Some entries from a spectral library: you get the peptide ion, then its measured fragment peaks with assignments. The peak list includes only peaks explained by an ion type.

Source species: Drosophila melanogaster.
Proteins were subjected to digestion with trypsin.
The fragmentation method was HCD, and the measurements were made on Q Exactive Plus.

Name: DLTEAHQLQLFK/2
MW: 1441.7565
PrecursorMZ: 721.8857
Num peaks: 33
101.0715 65 Q immonium
102.0555 17 E immonium
110.0717 37 H immonium
120.0811 100 F immonium
129.1025 87 y1-H2O
130.0868 25 y1-NH3
147.1130 77 y1
201.1236 87 a2
229.1184 39 b2
231.0983 12 int(TE)
294.1814 73 y2
312.1561 16 b3-H2O
330.1670 24 b3
407.2655 28 y3
441.1990 24 b4-H2O
459.2101 12 b4
492.7849 25 y8++
535.3245 18 y4
575.2964 13 b10++
607.8300 72 y10++
648.4112 21 y5
664.3763 21 y11++
667.3057 21 b6
712.8805 25 precursor-H2O++
776.4700 34 y6
795.3633 35 b7
913.5278 52 y7
984.5635 44 y8
1036.5079 54 b9
1113.6028 31 y9
1149.5864 40 b10
1214.6558 21 y10
1296.6589 17 b11
How sure: near certain, 99%

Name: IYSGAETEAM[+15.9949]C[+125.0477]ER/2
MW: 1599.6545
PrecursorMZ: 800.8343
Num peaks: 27
136.0758 72 Y immonium
158.0924 11 y1-NH3
175.1189 12 y1
216.0980 12 int(SGA)
249.1599 100 a2
277.1548 42 b2
364.1869 9 b3
379.1606 12 int(YSGA)
532.2189 12 y3
653.7546 14 y11-H2O++
679.2559 13 y4
735.2936 7 y12-H2O++
750.2919 27 y5
791.8350 11 precursor-H2O++
815.3398 7 y6-CH4SO
879.3348 23 y6
916.3855 15 y7-CH4SO
980.3814 40 y7
1045.4261 12 y8-CH4SO
1091.4152 8 y8-H2O
1109.4259 34 y8
1173.4847 9 y10-CH4SO
1180.4607 12 y9
1237.4879 20 y10
1260.5209 32 y11-CH4SO
1324.5160 96 y11
1487.5806 8 y12
How sure: near certain, 99%

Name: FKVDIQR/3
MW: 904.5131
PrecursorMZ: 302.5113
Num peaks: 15
72.0815 31 V immonium
84.0450 8 Q-NH3 immonium
84.0814 28 K-NH3 immonium
86.0971 100 L/I immonium
120.0811 79 F immonium
175.1191 19 y1
245.6366 9 b4++
276.1706 7 b2
286.1511 20 y2-NH3
343.1975 3 int(KVD)
371.2169 10 y6-NH3++
379.7294 12 y6++
416.2614 8 y3
490.2677 7 b4
531.2878 10 y4
How sure: near certain, 98%

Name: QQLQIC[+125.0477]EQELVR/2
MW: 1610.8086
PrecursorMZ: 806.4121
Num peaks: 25
175.1192 24 y1
214.1552 4 int(QL-CO)
239.1140 16 b2-H2O
240.0981 26 b2-NH3
242.1503 25 int(QL)
257.1246 13 b2
274.1871 5 y2
352.1980 7 b3-H2O
353.1838 25 b3-NH3
370.2090 15 b3
387.2719 8 y3
480.2577 8 b4-H2O
481.2412 18 b4-NH3
516.3137 6 y4
593.3431 5 b5-H2O
594.3256 5 b5-NH3
612.8074 5 y9-H2O++
644.3748 9 y5
773.4139 11 y6
797.4064 100 precursor-H2O++
1001.4725 66 y7
1114.5559 49 y8
1225.5887 11 y9-NH3
1242.6156 24 y9
1355.7004 38 y10
How sure: near certain, 99%